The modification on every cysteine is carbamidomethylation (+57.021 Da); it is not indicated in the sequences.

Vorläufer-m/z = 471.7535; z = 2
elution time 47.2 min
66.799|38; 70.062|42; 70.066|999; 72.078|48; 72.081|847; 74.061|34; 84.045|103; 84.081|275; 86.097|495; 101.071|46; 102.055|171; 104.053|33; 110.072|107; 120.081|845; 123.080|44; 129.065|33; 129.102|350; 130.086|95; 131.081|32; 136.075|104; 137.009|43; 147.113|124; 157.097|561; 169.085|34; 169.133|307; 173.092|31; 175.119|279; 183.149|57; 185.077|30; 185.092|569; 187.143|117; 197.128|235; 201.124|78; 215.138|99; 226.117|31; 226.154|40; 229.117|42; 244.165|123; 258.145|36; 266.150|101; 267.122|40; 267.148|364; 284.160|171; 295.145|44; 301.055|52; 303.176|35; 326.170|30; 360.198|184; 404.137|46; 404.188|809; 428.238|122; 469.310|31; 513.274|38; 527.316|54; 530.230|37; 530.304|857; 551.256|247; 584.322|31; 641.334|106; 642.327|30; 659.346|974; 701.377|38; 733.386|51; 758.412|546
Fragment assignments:
| m/z | ion |
|---|---|
| 175.119 | y1 +R |
| 303.176 | y3 +GA |
| 360.198 | y4 +G |
| 530.304 | y6 +GL |
| 659.346 | y7 +E |
| 758.412 | y8 +V |
| 428.238 | y9++ +P |
| 185.092 | b2 +SP |
| 284.160 | b3 +V |
| 513.274 | y6-NH3 |
| 641.334 | y7-H2O |
| 266.150 | b3-H2O |
| 157.097 | a2 |
| 101.071 | int(GA-CO) |
| 129.065 | int(GA) |
| 169.133 | int(PV-CO) |
| 197.128 | int(PV) |
| 201.124 | int(VE-CO) |
| 229.117 | int(VE) |
| 326.170 | int(PVE) |
| 70.066 | Imm-P |
| 72.081 | Imm-V |
| 84.045 | Imm-E-H2O |
| 86.097 | Imm-L/I |
| 102.055 | Imm-E |
Proposed sequence: SPVEGLGGAR, very strong
Modifications: none | Elemental formula: C39H67N13O14 | Calculated mass: 941.4930 Da | Precursor mass error: -0.6 ppm | Matched intensity: 63% | Backbone bonds with an ion: 7 of 9 | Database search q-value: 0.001

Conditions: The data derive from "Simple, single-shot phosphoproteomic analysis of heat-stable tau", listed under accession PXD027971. The study's record names Macaca mulatta and Rattus norvegicus. Experimental condition: material: dorsolateral prefrontal cortex; time: 7 years of age; age group: young; extract: heat-stable fraction, total lysate (unenriched). The peptides result from digestion with trypsin. Measurements were performed with Q Exactive as the instrument.